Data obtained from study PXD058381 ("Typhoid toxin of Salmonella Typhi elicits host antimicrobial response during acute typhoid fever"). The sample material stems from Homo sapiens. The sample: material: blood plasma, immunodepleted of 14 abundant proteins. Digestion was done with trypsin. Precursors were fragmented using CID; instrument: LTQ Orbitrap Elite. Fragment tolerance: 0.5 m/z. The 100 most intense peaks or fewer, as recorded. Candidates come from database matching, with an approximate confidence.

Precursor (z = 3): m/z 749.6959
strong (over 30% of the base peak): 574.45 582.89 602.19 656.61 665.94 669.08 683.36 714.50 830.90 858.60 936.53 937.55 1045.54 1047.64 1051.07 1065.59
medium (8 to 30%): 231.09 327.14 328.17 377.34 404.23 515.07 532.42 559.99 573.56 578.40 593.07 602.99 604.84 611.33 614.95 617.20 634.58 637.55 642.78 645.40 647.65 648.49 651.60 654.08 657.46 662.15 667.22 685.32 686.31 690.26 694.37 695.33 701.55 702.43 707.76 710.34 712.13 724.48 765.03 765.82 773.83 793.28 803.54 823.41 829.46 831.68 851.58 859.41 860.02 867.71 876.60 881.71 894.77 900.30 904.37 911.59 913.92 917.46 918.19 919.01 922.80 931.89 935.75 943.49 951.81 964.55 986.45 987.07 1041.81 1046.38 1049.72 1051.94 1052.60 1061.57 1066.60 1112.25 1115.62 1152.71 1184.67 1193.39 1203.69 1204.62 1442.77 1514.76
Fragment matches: 404.23 (y4+); 532.42 (y5+); 582.89 (b10-H2O++); 602.19 (y11++); 645.40 (y6+); 656.61 (b11++); 665.94 (y12++); 683.36 (b6-H2O+); 773.83 (y14++); 830.90 (y15++); 858.60 (b15++); 894.77 (y16++); 917.46 (b8+); 922.80 (b16++); 936.53 (y9+); 937.55 (y9+ isotope); 951.81 (y17++); 986.45 (b18++); 1045.54 (b9+); 1046.38 (b9+ isotope); 1051.07 (b19++); 1052.60 (y19++); 1065.59 (y10+); 1066.60 (y10+ isotope)
Assignment: C[Pyro-carbamidomethyl]TTNKLSEKHEGSFIQGAEK [0.90]
Theoretical neutral mass: 2246.0637 Da; Precursor error: +0.9 ppm; Share of listed intensity explained: 47%; Bond coverage: 14 of 19; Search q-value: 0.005; Species: Homo sapiens; Neutral mass: 2246.066 Da